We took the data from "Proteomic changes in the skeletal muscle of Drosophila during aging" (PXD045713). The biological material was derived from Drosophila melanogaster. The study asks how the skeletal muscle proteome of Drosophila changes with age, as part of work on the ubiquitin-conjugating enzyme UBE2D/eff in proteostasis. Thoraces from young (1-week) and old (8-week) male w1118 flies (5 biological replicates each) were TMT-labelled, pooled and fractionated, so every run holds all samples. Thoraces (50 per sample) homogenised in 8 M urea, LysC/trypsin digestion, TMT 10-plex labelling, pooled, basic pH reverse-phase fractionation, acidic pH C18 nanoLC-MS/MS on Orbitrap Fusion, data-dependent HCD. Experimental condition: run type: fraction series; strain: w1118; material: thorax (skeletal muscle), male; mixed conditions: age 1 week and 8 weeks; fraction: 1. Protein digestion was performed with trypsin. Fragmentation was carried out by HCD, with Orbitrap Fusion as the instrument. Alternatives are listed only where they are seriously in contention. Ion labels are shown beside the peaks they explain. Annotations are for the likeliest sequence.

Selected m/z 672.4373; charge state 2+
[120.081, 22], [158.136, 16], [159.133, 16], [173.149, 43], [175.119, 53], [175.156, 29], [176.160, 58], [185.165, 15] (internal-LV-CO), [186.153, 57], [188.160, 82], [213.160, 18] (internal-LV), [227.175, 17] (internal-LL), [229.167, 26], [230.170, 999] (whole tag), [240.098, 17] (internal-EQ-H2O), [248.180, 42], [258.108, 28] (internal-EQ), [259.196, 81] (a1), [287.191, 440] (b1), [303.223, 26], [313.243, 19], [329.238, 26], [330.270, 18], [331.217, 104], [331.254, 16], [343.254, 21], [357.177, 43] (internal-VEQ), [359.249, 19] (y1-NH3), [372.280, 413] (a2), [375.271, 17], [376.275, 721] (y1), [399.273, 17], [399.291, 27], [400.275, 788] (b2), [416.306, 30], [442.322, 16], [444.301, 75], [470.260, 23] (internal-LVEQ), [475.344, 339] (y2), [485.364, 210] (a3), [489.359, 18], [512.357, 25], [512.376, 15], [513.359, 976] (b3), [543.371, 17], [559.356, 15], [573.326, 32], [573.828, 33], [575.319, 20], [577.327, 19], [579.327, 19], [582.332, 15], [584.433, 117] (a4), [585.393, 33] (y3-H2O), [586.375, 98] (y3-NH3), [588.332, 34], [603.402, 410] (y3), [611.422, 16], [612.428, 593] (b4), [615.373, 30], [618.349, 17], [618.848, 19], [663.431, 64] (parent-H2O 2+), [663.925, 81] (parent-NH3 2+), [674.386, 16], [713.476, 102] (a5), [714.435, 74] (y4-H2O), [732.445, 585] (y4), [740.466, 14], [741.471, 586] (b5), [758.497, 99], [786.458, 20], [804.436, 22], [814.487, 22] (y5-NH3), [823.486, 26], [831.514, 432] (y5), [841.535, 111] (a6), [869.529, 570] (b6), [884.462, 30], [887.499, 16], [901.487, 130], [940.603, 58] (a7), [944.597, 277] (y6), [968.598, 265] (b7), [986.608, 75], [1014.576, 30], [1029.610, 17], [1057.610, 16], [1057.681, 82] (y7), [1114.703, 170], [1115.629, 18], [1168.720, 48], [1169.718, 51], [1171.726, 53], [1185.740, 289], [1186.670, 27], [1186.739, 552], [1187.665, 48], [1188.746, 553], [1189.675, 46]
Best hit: (tmt)-GLLVEQVK(tmt)
Assignment confidence: almost certain, 99%
Modified residues: a TMT 6/10/11-plex tag on the N-terminus and a TMT 6/10/11-plex tag on K8; Monoisotopic mass: 1342.8590 Da; Intensity explained: 73%; Cleavages seen: 7 of 7; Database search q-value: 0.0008; Precursor neutral mass: 1342.860 Da